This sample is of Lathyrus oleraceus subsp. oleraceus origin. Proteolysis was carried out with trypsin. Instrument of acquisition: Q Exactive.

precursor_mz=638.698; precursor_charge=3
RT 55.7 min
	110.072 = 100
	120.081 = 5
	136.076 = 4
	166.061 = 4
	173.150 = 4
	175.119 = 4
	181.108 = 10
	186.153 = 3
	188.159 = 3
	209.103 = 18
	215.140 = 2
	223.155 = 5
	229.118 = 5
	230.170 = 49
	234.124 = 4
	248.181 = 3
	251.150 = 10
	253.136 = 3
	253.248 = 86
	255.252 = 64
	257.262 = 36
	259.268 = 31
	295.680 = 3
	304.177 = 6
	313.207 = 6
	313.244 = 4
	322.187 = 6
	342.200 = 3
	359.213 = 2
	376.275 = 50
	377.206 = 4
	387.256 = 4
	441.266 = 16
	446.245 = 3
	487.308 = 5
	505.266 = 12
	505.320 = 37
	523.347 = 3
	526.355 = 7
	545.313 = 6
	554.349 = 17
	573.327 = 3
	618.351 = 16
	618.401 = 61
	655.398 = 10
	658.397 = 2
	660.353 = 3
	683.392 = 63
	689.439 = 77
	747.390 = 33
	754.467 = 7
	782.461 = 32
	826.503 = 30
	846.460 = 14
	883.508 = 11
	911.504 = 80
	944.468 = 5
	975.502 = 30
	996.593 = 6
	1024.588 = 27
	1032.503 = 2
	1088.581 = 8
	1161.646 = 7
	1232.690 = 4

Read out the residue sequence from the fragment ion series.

The precursor is at m/z 638.698, its charge is 3+, and its neutral mass is 1913.072 Da.

y series, read from the C-terminus, starting from water plus a proton (19.018):
y1 376.275: +357.257 = K(+229.16)
y2 505.320: +129.045 = E
y3 618.401: +113.081 = L/I
y4 689.439: +71.038 = A
y5 826.503: +137.064 = H
Intact peptide (MH+) less the final y ion: 1087.58 = an unresolved gap

From the N-terminus, the b series, with one proton (1.007) as its origin:
b1 377.206: +376.199 = M(+15.99) with the terminal +229.16
b2 505.266: +128.060 = Q
b3 618.351: +113.085 = L/I
b4 747.390: +129.039 = E
b5 846.460: +99.070 = V
b6 975.502: +129.042 = E
b7 1088.581: +113.079 = L/I

Peptide matched to the spectrum: [TMT6plex]-M[Oxidation]QLEVELHALEK[TMT6plex], computed mass 1913.070 Da. The masses do not tell L from I, so that choice is not read from the ladders.

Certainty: 99%
Ions assigned:
immonium H 110.072
b6-CH4SO+ 911.504
y4+ 689.439
b4-CH4SO+ 683.392
y3+ 618.401
y1+ 376.275
cleaved tag 230.170
y2+ 505.320
b4+ 747.390
b5-CH4SO+ 782.461
y5+ 826.503
b6+ 975.502
b7-CH4SO+ 1024.588
int. HA 209.103
b3-CH4SO+ 554.349
b2-CH4SO+ 441.266
b3+ 618.351
b5+ 846.460
b2+ 505.266
int. HA-CO 181.108
int. LH 251.150
b7+ 1088.581
b8-CH4SO+ 1161.646
int. LHA 322.187
int. EV 229.118
int. LH-CO 223.155
y2-H2O+ 487.308
b1+ 377.206
b9-CH4SO+ 1232.690
int. LEV 342.200